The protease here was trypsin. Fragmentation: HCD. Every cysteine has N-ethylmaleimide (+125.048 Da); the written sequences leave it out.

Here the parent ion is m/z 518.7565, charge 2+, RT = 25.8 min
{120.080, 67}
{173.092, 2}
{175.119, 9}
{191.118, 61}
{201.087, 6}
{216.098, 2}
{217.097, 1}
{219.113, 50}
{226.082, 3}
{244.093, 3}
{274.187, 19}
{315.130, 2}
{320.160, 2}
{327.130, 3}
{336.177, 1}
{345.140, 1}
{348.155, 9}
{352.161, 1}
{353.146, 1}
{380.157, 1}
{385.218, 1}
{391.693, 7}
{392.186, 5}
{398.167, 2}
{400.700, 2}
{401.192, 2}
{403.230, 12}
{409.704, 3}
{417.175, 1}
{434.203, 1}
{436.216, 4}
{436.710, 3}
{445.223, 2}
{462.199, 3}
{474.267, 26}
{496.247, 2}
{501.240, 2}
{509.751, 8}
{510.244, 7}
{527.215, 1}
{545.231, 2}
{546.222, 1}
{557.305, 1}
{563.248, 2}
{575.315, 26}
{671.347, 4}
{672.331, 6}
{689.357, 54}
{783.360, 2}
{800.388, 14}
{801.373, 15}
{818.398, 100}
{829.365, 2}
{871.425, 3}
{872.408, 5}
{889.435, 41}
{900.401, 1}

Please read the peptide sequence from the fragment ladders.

In neutral form, the 2+ precursor at m/z 518.7565 has a mass of 1035.498 Da.

y ions: C-terminus first, starting mass water plus a proton (19.018):
y1 175.119: +156.101 = R
y2 274.187: +99.068 = V
y3 403.230: +129.043 = E
y4 474.267: +71.037 = A
y5 575.315: +101.048 = T
y6 689.357: +114.042 = N
y7 818.398: +129.041 = E
y8 889.435: +71.037 = A
The gap from the last y ion to the whole peptide (MH+) is 147.07, which corresponds to F

b series (read from the N-terminus; start 1.007, a proton):
b2 219.113: +218.106 = a gap (could be A + F, in either order)
b3 348.155: +129.042 = E
b4 462.199: +114.044 = N
b5 563.248: +101.049 = T

Match = FAENTAEVR, mass (calc.) = 1035.499 Da.

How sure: secure
Fragment ions:
* 120.080 = imm(F)
* 173.092 = TA internal
* 175.119 = y1
* 191.118 = a2
* 201.087 = AE internal
* 216.098 = NT internal
* 219.113 = b2
* 226.082 = EN-18 internal
* 244.093 = EN internal
* 274.187 = y2
* 315.130 = AEN internal
* 320.160 = a3
* 327.130 = ENT-18 internal
* 336.177 = y6-18^2+
* 345.140 = ENT internal
* 348.155 = b3
* 385.218 = y3-18
* 400.700 = y7-18^2+
* 401.192 = y7-17^2+
* 403.230 = y3
* 409.704 = y7^2+
* 434.203 = a4
* 436.216 = y8-18^2+
* 436.710 = y8-17^2+
* 445.223 = y8^2+
* 462.199 = b4
* 474.267 = y4
* 509.751 = precursor-18^2+
* 510.244 = precursor-17^2+
* 545.231 = b5-18
* 546.222 = b5-17
* 557.305 = y5-18
* 563.248 = b5
* 575.315 = y5
* 671.347 = y6-18
* 672.331 = y6-17
* 689.357 = y6
* 800.388 = y7-18
* 801.373 = y7-17
* 818.398 = y7
* 871.425 = y8-18
* 872.408 = y8-17
* 889.435 = y8